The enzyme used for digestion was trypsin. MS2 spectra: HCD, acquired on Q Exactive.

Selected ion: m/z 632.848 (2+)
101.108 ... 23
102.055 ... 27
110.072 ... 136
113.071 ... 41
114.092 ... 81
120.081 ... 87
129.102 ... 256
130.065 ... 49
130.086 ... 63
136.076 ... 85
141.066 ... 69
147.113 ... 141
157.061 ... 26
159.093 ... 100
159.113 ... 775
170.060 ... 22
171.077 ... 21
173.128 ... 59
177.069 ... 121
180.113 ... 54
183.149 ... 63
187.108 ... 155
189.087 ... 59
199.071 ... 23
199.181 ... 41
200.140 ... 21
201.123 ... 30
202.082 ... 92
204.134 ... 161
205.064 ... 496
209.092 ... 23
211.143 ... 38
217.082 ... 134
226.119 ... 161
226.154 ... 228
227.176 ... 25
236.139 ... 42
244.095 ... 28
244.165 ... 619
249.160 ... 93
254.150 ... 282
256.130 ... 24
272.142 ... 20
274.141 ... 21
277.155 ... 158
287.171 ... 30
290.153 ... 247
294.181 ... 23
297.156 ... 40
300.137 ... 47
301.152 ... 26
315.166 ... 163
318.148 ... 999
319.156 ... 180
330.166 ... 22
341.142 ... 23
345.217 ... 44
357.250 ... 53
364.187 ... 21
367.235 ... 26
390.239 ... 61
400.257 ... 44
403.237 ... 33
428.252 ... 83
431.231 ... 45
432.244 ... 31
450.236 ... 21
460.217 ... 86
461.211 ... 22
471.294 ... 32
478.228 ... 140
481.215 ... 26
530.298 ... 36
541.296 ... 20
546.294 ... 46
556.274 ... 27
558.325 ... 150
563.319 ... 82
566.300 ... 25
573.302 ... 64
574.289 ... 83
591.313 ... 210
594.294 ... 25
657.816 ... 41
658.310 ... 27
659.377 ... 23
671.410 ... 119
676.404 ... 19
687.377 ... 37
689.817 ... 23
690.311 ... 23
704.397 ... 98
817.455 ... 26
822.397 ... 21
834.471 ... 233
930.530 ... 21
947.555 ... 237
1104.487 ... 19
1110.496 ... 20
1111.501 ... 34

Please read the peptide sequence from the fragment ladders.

With a charge of 2+, the precursor at m/z 632.848 amounts to 1263.681 Da as a neutral molecule.

y series read C-terminus first; origin at water plus a proton (19.018):
y1 147.113: +128.095 = K
y2 244.165: +97.052 = P
y3 357.250: +113.085 = L/I
y4 471.294: +114.044 = N
y5 558.325: +87.031 = S
y6 671.410: +113.085 = L/I
y7 834.471: +163.061 = Y
y8 947.555: +113.084 = L/I
Last y ion to whole peptide (MH+): 317.13 = maybe M + W; order not shown

The b series goes from the N-terminus, and its starting value is a proton (1.007):
b2 205.064: +204.057 = maybe C + T, or G + M(+15.99); order not shown
b3 318.148: +113.084 = L/I
b4 431.231: +113.083 = L/I
b5 594.294: +163.063 = Y

What the steps support is [204.057]LLYLSNLPK; they leave the rest open. Leu and Ile weigh the same, so both are written L.

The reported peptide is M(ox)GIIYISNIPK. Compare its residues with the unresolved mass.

- M(ox)G: calculated 204.057, observed 204.057
The whole peptide comes to 1263.690 Da, against 1263.681 measured.

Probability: 90%
Annotated peaks: 318.148 is b3+, 244.165 is y2+, 205.064 is b2+, 254.150 is b3-CH4SO+, 129.102 is y1-H2O+, 290.153 is a3+, 947.555 is y8+, 834.471 is y7+, 226.154 is y2-H2O+, 315.166 is internal-ISN, 558.325 is y5+, 147.113 is y1+, 478.228 is internal-YISN, 177.069 is a2+, 671.410 is y6+, 136.076 is immonium Y, 428.252 is internal-ISNI, 141.066 is b2-CH4SO+, 130.086 is y1-NH3+, 390.239 is internal-IIY, 357.250 is y3+, 300.137 is b3-H2O+, 431.231 is b4+, 297.156 is internal-ISN-H2O, 530.298 is b5-CH4SO+, 403.237 is a4+, 471.294 is y4+, 367.235 is b4-CH4SO+, 594.294 is b5+, 566.300 is a5+, 101.108 is immonium K, 930.530 is y8-NH3+, 364.187 is internal-YIS, 541.296 is y5-NH3+